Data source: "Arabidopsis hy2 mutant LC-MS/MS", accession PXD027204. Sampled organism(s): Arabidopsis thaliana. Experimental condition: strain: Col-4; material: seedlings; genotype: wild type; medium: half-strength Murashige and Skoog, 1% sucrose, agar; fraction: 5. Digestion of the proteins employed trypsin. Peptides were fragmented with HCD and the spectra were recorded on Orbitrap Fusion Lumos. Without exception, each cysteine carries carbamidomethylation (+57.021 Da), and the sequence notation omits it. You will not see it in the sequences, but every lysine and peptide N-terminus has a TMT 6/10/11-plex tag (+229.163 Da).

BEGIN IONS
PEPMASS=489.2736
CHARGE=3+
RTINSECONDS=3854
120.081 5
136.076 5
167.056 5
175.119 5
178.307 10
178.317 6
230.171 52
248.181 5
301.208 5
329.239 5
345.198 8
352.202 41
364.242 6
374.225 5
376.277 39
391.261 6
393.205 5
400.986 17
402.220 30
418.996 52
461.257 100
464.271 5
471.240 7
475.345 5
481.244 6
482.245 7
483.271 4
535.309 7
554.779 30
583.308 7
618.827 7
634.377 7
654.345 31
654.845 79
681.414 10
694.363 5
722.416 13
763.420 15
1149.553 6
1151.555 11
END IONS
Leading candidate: AYAVEASFK + a sodium ion in place of a proton (+21.982 Da) (site open), probability 40% or anything else, probability 60%
Observed mass: 1464.799 Da
Peak annotations: F immonium (120.081), Y immonium (136.076), tag ion (230.171), b1 (301.208), y1 (376.277), b2 (464.271), precursor-H2O+++ (483.271), b3 (535.309), y8++ (583.308), b4 (634.377), y4 (681.414)